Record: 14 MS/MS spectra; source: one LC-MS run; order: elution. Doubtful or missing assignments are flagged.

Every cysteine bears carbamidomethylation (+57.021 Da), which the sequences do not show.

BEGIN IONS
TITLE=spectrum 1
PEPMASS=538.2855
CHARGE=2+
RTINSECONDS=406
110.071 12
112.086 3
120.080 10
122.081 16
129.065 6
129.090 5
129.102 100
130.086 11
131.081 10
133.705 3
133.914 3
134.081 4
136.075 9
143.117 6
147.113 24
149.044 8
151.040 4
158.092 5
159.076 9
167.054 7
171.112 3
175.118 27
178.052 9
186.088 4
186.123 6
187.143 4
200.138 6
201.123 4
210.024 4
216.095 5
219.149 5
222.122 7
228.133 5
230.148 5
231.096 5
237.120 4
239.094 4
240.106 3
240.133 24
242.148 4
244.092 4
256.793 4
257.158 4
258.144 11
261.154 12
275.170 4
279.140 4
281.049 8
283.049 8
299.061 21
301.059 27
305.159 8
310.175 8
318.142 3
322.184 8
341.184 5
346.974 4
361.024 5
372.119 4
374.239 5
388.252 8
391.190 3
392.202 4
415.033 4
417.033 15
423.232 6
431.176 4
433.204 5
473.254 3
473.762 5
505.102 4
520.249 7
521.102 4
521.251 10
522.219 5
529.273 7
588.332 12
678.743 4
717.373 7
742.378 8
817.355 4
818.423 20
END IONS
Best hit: no reliable match

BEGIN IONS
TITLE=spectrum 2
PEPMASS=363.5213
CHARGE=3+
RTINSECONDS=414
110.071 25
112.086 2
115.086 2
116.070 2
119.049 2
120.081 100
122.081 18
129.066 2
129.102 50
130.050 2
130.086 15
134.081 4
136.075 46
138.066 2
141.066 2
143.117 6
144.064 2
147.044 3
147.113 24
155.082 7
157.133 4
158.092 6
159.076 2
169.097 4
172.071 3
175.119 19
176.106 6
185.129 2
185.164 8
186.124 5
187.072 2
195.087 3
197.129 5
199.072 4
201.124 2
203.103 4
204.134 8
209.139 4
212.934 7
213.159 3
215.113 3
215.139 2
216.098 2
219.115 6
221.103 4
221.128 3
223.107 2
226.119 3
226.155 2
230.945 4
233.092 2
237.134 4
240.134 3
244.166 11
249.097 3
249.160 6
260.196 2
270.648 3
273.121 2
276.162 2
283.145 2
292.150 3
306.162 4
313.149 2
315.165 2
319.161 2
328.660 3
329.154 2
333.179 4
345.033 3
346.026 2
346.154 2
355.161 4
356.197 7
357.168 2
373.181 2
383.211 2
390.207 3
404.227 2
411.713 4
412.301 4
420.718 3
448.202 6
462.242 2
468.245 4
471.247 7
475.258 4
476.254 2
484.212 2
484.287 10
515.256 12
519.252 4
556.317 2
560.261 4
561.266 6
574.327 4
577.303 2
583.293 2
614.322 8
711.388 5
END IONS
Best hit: FTEHVRGDK
Conf.: 0.98
Error: +0.9 ppm
Identified fragments:
120.081,imm. F
129.102,y1-H2O
110.071,imm. H
147.113,y1
130.086,y1-NH3
356.197,y6^2
471.247,y8^2
711.388,y6
475.258,y4
574.327,y5
411.713,y7-H2O^2
221.128,a2
420.718,y7^2
319.161,y3
556.317,y5-H2O
112.086,imm. R-NH3
462.242,y8-H2O^2
329.154,internal RGD

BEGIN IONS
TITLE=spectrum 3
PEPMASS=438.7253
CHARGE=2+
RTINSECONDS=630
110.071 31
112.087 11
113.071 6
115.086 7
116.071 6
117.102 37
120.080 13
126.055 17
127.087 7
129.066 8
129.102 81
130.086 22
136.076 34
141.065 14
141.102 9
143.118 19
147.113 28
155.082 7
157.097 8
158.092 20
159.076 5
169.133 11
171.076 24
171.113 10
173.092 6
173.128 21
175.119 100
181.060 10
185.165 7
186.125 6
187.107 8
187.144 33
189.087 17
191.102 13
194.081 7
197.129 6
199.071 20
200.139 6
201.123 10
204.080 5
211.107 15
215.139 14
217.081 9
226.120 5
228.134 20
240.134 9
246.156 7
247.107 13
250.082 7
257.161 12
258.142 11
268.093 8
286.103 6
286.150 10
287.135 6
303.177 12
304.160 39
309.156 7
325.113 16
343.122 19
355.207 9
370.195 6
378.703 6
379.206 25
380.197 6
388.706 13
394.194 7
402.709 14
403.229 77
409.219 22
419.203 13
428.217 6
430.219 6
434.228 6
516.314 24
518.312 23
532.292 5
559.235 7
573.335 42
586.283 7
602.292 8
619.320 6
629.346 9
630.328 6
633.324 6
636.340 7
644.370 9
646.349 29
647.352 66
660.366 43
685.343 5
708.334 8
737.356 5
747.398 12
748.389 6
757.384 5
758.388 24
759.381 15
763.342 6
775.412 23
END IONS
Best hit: ESSGLVER
Conf.: 0.99
Error: +1.4 ppm
Identified fragments:
175.119,y1
403.229,y3
660.366,y6
573.335,y5
304.160,y2
516.314,y4
158.092,y1-NH3
199.071,b2-H2O
343.122,b4-H2O
189.087,a2
747.398,y7
112.087,imm. R-NH3
286.150,y2-H2O
217.081,b2
287.135,y2-NH3
286.103,b3-H2O

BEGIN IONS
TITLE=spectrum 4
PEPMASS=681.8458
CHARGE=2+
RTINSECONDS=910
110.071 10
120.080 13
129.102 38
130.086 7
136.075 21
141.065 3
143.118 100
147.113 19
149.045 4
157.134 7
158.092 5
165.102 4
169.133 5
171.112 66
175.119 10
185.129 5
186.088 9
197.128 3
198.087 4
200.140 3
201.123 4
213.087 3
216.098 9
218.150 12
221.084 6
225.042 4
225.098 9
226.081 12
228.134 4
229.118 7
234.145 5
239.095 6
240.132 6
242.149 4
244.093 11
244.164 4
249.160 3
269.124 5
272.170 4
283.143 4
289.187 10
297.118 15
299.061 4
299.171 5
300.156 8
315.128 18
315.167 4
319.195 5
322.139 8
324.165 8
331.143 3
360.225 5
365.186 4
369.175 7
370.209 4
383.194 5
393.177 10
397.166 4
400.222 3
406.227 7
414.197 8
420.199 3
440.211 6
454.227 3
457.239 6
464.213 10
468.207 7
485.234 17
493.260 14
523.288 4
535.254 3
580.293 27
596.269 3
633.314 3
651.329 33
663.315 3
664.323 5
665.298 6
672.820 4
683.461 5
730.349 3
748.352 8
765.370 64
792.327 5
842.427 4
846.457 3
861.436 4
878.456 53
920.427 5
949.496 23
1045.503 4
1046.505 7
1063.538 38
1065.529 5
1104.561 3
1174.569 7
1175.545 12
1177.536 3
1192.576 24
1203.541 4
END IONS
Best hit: unassigned

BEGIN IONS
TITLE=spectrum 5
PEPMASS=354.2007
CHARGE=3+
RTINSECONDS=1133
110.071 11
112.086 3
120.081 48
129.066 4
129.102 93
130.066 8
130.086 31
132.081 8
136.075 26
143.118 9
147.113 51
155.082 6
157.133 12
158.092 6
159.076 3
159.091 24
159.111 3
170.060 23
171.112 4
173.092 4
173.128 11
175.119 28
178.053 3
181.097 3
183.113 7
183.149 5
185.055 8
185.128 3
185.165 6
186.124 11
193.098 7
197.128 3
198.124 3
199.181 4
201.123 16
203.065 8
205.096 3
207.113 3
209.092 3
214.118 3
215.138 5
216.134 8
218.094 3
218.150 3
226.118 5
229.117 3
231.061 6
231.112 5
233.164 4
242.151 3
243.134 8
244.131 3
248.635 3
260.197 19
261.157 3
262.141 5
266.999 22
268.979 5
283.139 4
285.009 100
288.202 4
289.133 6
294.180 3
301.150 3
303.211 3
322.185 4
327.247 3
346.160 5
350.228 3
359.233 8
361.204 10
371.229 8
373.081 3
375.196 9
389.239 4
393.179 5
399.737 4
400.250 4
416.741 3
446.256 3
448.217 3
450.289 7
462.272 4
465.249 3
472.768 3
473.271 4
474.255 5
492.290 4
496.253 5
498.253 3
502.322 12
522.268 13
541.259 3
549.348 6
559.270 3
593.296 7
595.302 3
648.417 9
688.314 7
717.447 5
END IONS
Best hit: LDDSKIEIK
Conf.: 0.98
Error: -0.9 ppm
Identified fragments:
129.102,y1-H2O
147.113,y1
130.086,y1-NH3
260.197,y2
201.123,a2
502.322,y4
371.229,y3-H2O
359.233,y6^2
717.447,y6
474.255,y8^2
389.239,y3
541.259,b5-H2O
229.117,b2
416.741,y7^2
465.249,y8-H2O^2
559.270,b5

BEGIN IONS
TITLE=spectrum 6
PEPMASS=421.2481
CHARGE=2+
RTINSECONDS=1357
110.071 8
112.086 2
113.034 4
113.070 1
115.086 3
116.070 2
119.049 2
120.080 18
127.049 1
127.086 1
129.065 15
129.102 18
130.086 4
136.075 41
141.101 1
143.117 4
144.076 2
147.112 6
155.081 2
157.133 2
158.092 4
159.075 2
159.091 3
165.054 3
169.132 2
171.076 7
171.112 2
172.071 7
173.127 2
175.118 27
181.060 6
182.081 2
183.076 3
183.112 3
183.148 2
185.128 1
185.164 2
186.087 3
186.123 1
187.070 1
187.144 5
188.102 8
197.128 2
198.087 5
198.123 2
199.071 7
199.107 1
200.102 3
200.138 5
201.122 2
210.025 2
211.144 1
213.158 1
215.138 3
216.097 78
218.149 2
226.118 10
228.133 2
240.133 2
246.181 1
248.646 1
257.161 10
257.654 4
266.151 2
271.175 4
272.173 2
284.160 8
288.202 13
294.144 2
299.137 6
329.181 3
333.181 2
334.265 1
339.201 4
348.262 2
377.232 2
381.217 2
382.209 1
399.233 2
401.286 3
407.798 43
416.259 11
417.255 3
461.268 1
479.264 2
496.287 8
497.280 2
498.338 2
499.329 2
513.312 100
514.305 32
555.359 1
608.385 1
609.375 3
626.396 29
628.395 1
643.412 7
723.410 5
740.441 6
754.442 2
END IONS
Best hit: TNLPQLR
Conf.: 0.95
Error: -0.1 ppm
Identified fragments:
513.312,y4
216.097,b2
626.396,y5
175.118,y1
288.202,y2
416.259,y3
226.118,internal PQ
257.161,y4^2
188.102,a2
496.287,y4-NH3
199.071,b2-NH3
740.441,y6
200.138,internal NL-CO
723.410,y6-NH3
198.087,b2-H2O
339.201,internal LPQ
271.175,y2-NH3
158.092,y1-NH3
609.375,y5-NH3
329.181,b3
183.148,internal LP-CO
399.233,y3-NH3
112.086,imm. R-NH3
228.133,internal NL
198.123,internal PQ-CO
248.646,y4-NH3^2
211.144,internal LP

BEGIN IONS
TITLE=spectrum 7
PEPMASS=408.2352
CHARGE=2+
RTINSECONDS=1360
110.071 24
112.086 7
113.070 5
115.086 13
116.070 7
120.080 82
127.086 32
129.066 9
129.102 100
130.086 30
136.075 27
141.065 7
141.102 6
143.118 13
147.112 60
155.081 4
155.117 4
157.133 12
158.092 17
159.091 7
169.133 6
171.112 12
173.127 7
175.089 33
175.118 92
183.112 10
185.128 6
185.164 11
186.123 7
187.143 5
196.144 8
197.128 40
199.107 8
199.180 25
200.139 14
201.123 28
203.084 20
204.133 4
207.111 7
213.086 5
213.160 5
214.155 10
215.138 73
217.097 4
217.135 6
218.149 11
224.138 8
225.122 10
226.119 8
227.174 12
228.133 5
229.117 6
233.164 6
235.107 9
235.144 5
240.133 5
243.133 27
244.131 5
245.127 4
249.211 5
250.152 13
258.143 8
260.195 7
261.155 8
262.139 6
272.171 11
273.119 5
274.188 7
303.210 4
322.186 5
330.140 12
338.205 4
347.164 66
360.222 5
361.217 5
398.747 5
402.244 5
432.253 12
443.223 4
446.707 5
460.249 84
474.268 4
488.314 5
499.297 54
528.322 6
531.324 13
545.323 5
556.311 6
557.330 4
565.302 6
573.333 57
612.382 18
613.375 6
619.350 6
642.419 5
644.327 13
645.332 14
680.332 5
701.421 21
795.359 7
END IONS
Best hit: no peptide assigned

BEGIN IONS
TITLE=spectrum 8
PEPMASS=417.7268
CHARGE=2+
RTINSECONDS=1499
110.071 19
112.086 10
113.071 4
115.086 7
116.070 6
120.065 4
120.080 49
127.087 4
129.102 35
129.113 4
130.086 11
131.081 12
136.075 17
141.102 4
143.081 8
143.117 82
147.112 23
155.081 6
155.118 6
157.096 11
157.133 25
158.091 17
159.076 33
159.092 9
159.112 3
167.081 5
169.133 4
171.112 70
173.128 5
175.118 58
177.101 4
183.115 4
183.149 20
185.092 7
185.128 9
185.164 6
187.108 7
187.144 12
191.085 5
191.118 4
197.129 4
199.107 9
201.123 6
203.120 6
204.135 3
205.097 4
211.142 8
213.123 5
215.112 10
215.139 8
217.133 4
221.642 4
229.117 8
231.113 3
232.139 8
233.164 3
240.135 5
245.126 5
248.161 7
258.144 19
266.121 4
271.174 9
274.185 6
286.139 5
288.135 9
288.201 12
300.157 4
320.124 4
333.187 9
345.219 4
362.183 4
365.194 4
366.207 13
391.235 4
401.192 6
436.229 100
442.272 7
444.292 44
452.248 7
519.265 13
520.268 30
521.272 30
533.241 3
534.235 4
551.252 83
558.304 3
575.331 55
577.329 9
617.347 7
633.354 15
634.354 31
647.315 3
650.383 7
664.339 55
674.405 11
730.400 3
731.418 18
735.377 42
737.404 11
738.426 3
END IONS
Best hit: VALDFGGR
Conf.: 0.90
Error: -0.6 ppm
Identified fragments:
436.229,y4
551.252,y5
143.117,a2
171.112,b2
175.118,y1
664.339,y6
120.080,imm. F
735.377,y7
157.133,internal AL-CO
158.091,y1-NH3
112.086,imm. R-NH3
215.112,y2-NH3
185.128,internal AL
232.139,y2
229.117,internal LD
201.123,internal LD-CO
205.097,internal FG
177.101,internal FG-CO
534.235,y5-NH3
129.113,imm. R
320.124,internal DFG
533.241,y5-H2O
647.315,y6-NH3

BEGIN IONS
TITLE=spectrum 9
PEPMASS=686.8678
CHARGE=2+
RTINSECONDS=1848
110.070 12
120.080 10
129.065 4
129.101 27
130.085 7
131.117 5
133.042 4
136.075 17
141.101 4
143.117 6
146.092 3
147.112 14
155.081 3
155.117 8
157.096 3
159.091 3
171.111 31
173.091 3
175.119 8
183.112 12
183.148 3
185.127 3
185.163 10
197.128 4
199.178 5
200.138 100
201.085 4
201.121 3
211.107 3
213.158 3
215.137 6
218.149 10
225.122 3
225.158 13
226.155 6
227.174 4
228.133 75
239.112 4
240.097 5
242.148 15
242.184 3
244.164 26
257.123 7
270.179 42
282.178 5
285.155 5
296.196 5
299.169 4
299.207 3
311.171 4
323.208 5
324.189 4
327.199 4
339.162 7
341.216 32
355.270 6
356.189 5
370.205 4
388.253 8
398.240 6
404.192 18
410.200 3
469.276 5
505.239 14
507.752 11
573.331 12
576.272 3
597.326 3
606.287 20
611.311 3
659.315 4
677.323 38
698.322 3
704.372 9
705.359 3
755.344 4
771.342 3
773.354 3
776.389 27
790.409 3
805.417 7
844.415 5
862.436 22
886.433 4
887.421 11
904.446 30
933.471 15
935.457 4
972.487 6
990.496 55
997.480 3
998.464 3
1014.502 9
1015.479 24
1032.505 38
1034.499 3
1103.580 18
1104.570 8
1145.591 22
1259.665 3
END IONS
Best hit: NLVQQIATTCPK
Conf.: 0.98
Error: +2.2 ppm
Identified fragments:
200.138,a2
228.133,b2
677.323,y6
341.216,internal LVQ
129.101,y1-H2O
244.164,y2
1145.591,y10
606.287,y5
404.192,y3
505.239,y4
147.112,y1
130.085,y1-NH3
339.162,y6^2
226.155,y2-H2O
356.189,internal VQQ
469.276,internal LVQQ
133.042,imm. C(cam)
370.205,internal QQI
659.315,y6-H2O
327.199,b3
790.409,y7
211.107,b2-NH3
299.207,a3

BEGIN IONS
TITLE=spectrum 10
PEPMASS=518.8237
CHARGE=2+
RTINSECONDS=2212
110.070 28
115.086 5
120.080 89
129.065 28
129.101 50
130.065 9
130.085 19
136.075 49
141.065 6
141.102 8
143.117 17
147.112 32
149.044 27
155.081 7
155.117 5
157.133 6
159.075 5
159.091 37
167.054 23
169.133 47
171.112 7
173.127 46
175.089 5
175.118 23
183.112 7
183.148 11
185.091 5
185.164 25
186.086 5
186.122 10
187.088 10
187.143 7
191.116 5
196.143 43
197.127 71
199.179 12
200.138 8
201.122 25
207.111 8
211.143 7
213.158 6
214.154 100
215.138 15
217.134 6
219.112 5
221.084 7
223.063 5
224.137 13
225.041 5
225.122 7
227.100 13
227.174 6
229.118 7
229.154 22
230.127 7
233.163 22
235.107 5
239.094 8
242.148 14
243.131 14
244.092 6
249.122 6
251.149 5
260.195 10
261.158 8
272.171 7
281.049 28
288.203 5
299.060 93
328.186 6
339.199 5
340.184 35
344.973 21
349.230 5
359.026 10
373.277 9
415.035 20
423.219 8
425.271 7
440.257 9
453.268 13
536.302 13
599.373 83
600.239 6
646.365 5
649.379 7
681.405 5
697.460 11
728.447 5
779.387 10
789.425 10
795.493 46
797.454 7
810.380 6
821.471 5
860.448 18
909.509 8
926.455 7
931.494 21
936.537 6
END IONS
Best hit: QIPVPELIK
Conf.: 0.85
Could also be: none of these (confidence 0.15)
Error: +0.0 ppm
Identified fragments:
214.154,a2
599.373,y5
129.101,y1-H2O
795.493,y7
340.184,internal PEL
147.112,y1
130.085,y1-NH3
242.148,b2
224.137,b2-H2O
453.268,internal PELI
536.302,internal PVPEL
260.195,y2
373.277,y3
423.219,internal PVPE
225.122,b2-NH3
339.199,b3

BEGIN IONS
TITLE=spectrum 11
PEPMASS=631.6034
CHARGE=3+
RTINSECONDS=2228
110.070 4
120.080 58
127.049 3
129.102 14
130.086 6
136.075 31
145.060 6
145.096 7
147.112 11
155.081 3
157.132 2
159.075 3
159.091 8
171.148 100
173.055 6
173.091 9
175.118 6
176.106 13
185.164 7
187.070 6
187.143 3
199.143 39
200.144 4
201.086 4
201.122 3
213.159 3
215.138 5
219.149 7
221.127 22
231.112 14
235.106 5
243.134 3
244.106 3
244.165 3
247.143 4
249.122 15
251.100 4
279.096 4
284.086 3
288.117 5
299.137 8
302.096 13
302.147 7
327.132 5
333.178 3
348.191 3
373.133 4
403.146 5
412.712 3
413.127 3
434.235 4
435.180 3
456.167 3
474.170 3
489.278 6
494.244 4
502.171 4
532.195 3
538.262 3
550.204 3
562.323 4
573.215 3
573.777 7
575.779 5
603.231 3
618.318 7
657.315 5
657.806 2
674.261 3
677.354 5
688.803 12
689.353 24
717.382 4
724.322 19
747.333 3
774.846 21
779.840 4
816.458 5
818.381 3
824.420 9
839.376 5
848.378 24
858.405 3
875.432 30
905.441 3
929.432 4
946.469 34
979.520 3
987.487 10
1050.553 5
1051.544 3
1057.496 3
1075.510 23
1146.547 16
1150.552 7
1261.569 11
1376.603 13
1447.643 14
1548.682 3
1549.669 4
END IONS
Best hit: no confident match
Part of the spectrum fits: VVFTADDAEAWAERGEK/3 at m/z 631.97, with y1 147.112, b2 199.143, y3 333.178, y4 489.278, y5 618.318, y6 689.353, y7 875.432, y8 946.469, y9 1075.510, y10 1146.547, y12 1376.603, y13 1447.643

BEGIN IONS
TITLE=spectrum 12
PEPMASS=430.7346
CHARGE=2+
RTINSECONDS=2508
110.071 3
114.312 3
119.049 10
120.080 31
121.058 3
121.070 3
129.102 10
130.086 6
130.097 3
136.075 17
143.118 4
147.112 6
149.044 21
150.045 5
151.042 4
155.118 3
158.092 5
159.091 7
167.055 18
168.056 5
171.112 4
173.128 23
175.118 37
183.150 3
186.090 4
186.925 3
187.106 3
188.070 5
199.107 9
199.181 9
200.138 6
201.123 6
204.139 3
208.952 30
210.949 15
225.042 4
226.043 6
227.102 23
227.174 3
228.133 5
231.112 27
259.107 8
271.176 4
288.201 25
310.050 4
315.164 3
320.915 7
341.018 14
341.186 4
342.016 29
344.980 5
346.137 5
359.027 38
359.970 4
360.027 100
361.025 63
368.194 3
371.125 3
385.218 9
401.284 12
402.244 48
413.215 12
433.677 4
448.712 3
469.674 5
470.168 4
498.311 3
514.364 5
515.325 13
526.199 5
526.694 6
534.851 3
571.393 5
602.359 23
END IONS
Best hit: unassigned

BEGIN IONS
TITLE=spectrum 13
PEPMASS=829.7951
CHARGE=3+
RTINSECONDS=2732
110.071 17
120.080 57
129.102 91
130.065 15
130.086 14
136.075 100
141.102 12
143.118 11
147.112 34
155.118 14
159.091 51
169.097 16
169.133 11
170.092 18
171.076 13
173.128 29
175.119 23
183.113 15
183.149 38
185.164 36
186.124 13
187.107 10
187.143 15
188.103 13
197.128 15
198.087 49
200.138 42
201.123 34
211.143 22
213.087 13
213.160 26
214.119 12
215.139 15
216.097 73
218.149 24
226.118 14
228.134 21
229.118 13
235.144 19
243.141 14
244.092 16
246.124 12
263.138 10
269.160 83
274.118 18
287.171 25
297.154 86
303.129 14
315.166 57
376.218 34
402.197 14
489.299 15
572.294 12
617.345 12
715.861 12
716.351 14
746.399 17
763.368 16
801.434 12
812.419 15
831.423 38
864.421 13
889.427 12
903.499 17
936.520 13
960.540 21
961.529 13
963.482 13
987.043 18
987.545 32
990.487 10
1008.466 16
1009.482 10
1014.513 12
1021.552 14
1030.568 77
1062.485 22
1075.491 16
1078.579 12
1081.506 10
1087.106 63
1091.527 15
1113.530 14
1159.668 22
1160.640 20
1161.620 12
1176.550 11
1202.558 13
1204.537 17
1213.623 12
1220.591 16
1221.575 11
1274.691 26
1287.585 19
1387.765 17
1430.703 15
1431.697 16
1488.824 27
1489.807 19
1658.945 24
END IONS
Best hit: not identified

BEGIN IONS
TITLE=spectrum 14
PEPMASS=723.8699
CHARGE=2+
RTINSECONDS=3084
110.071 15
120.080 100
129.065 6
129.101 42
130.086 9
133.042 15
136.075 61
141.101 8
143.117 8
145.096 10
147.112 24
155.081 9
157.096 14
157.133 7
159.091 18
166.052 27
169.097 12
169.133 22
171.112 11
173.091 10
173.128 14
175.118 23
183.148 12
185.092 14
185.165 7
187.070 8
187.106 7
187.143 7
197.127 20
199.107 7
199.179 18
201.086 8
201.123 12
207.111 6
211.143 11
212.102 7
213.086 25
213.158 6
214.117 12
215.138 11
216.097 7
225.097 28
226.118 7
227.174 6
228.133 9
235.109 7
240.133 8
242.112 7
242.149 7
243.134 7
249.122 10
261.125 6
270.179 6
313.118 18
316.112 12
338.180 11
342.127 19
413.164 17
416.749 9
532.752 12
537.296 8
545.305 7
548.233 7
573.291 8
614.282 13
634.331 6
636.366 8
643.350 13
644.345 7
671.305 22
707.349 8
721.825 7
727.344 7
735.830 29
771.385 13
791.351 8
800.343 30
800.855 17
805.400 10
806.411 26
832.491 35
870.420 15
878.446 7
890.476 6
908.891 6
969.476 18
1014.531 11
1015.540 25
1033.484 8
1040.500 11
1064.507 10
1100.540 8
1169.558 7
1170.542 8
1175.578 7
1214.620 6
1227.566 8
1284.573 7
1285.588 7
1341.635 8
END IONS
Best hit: not identified

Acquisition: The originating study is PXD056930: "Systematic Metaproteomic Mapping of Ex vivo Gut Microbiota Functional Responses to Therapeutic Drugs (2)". Conditions of this sample: organism: human gut metagenome; material: feces (ex vivo cultured gut microbiota). Peptides were produced with trypsin as the protease. The mass spectrometer used was Orbitrap Exploris 480, with HCD as the fragmentation method.